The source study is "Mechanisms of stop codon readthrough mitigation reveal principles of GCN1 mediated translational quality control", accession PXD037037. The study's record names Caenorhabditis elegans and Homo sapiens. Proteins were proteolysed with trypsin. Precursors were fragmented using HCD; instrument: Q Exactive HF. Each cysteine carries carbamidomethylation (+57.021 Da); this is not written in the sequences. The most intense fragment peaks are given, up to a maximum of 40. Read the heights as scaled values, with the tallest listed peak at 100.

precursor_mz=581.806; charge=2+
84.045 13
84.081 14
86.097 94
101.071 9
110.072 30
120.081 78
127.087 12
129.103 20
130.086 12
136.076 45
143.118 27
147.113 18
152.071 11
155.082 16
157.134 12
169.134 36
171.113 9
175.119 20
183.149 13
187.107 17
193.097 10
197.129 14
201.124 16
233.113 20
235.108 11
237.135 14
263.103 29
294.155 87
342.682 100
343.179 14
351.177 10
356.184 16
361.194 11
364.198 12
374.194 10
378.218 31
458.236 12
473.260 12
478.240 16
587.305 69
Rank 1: HVHVNPVFDV
How sure: firm, 99%
Alternatives: -
Modifications: none | Formula: C54H79N15O14 | Monoisotopic mass: 1161.5931 Da | Bond coverage: 6 of 9 | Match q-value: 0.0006 | Protein: TNFR-Cys domain-containing protein (CELE_T02C5.1, H2L0K1) | Position in protein: 383-392 | Residues whose order the peaks leave open: H1-V2, V7-F8, D9-V10
Matched peaks: Imm-H 110.072 | Imm-F 120.081 | int. PV-CO 169.134 | int. PV 197.129 | y2 233.113 | int. FD-CO 235.108 | b2 237.135 | int. FD 263.103 | b5(2+) 294.155 | b6(2+) 342.682 | int. HVN 351.177 | b3-H2O 356.184 | b3 374.194 | b4 473.260 | b5 587.305